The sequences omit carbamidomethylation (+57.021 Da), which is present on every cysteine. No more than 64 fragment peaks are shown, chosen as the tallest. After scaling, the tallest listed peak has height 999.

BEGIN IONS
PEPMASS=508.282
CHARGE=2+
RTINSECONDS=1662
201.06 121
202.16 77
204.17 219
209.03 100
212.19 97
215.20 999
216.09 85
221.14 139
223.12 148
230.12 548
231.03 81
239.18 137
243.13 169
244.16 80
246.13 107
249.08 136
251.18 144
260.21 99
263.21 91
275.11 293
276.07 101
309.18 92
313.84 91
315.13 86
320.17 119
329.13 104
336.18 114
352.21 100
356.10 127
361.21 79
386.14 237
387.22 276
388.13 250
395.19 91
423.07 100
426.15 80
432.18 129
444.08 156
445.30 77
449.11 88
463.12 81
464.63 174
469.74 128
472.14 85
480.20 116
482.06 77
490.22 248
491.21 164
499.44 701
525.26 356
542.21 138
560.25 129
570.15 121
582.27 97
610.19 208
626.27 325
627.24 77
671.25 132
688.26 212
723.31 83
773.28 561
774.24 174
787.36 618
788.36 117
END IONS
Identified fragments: 204.17 (y2); 275.11 (y3); 525.26 (y5); 626.27 (y6); 773.28 (y7); 243.13 (b2); 723.31 (b6-H2O); 426.15 (b8-H2O^2); 215.20 (a2); 499.44 (prec-H2O^2); 627.24 (y6 iso1); 774.24 (y7 iso1)
Rank 1: EIFTHIAGK
How sure: confident, 99%
Modified residues: none
Share of listed intensity explained: 35%
Bonds covered: 5 of 8
Protein's organism: Bacillus subtilis

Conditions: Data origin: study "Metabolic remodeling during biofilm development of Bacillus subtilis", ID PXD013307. Material from Bacillus subtilis subsp. subtilis NCIB 3610 = ATCC 6051 = DSM 10 was analysed. Sample conditions: strain: NCIB 3610; material: pellicle biofilm cells; time: 28 h. Proteins were proteolysed with trypsin. Fragmentation used: HCD. MS2 resolution: low (0.5 m/z tolerance).